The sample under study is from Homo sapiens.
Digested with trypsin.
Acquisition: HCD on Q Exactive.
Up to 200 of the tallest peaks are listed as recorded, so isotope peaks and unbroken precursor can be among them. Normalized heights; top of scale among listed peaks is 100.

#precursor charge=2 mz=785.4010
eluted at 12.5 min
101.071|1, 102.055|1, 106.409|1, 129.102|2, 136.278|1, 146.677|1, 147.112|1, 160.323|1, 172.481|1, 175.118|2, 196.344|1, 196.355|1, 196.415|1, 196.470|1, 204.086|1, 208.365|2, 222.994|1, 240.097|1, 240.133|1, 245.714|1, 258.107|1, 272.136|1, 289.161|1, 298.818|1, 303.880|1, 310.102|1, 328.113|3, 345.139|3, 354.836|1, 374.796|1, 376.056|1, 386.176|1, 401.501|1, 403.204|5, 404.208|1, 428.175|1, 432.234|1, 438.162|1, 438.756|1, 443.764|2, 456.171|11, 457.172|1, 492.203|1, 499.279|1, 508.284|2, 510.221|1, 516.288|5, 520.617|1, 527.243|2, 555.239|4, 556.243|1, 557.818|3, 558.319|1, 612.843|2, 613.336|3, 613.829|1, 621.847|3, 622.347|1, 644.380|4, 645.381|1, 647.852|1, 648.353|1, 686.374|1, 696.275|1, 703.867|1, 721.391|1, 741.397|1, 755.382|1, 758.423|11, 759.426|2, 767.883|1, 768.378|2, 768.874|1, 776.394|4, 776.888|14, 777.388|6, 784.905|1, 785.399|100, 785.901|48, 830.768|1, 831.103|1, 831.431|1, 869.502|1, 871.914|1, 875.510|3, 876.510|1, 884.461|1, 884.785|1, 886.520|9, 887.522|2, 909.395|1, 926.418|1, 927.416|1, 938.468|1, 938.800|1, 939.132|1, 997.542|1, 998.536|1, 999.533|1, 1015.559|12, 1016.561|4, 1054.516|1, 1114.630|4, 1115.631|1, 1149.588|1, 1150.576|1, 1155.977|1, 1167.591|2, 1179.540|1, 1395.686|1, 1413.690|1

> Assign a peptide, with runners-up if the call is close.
{"(-17.03)-QSEQVEKNKINNR": "very high"}

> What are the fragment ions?
101.071 -> imm. Q; 102.055 -> imm. E; 175.118 -> y1; 240.097 -> internal EQ-H2O; 258.107 -> internal EQ; 272.136 -> y2-NH3; 289.161 -> y2; 310.102 -> b3-H2O; 328.113 -> b3; 345.139 -> internal SEQ; 386.176 -> y3-NH3; 403.204 -> y3; 404.208 -> y3 isotope; 428.175 -> a4; 438.162 -> b4-H2O; 443.764 -> y7 2+; 456.171 -> b4; 457.172 -> b4 isotope; 499.279 -> y8-H2O 2+; 508.284 -> y8 2+; 516.288 -> y4; 527.243 -> a5; 555.239 -> b5; 556.243 -> b5 isotope; 557.818 -> y9 2+; 558.319 -> y9 2+ isotope; 612.843 -> y10-H2O 2+; 613.336 -> y10-NH3 2+; 621.847 -> y10 2+; 622.347 -> y10 2+ isotope; 644.380 -> y5; 645.381 -> y5 isotope; 686.374 -> y11 2+; 741.397 -> y6-NH3; 758.423 -> y6; 759.426 -> y6 isotope; 776.394 -> prec-H2O 2+; 776.888 -> prec-NH3 2+; 777.388 -> prec-NH3 2+ isotope; 785.399 -> prec 2+; 785.901 -> prec 2+ isotope; 886.520 -> y7; 887.522 -> y7 isotope; 909.395 -> b8-NH3; 926.418 -> b8; 927.416 -> b8 isotope; 997.542 -> y8-H2O; 998.536 -> y8-NH3; 999.533 -> y8-NH3 isotope; 1015.559 -> y8; 1016.561 -> y8 isotope; 1054.516 -> b9; 1114.630 -> y9; 1115.631 -> y9 isotope; 1149.588 -> b10-H2O; 1150.576 -> b10-NH3; 1167.591 -> b10; 1395.686 -> b12

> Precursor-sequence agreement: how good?
Calculation gives m/z 785.4026, hence an error of -2.1 ppm.

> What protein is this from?
Clathrin light chain B (CLTB, P09497), residues 143 to 155.

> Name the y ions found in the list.
y1, y2, y3, y4, y5, y6, y7, y8, y9, y10 and y11.